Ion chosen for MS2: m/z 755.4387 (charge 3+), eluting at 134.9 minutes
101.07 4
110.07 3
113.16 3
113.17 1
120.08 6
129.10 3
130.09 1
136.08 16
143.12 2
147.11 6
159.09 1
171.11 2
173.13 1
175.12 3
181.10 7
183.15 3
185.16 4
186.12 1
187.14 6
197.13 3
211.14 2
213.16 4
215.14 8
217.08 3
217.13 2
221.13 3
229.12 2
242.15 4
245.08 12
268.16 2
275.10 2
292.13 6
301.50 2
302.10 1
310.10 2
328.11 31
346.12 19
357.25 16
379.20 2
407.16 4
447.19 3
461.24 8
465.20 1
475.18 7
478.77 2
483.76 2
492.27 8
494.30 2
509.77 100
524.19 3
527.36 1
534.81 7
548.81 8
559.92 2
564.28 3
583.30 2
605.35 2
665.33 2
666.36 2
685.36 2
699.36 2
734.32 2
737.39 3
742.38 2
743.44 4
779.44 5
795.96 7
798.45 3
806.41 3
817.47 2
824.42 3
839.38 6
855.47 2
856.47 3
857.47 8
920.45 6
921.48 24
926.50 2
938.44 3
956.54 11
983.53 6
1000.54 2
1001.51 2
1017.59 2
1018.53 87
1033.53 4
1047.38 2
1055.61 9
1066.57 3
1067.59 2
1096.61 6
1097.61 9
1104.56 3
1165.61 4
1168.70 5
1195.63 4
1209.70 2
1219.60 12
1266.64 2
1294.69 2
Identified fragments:
147.11	y1
357.25	y3
527.36	y5
857.47	y8
956.54	y9
478.77	y9^2
1055.61	y10
1168.70	y11
242.15	b2
798.45	b7
926.50	b8
983.53	b9
492.27	b9^2
1096.61	b10
548.81	b10^2
1209.70	b11
605.35	b11^2
129.10	y1-H2O
130.09	y1-NH3
1067.59	y20-NH3^2
483.76	b9-NH3^2
795.96	b15-H2O^2
101.07	imm(Q)
Leading candidate: IQSQK[Carbamidomethyl]GVQGIIVVNSEGIPIK
Confidence in the match: 55%
Competing matches: [Carbamidomethyl]-IQSQKGVQGIIVVNSEGIPIK (15%)
The fragments leave the site open.

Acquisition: A survey of the proteomes of about 100 taxonomically diverse organisms from all kingdoms of life (bacteria, archaea, protists, fungi, plants, animals), measured with one standardized workflow using a microstructured chromatography column. Eukaryotic digests were split into 8 high-pH reversed-phase fractions, while prokaryotes were measured as single runs. The data are used to compare proteome composition across species and to train peptide property prediction. Conditions of this sample: organism: Gallus gallus; fraction: high-pH fraction 7. The proteins had been digested by trypsin. The spectra come from Q Exactive, and fragmentation was by HCD.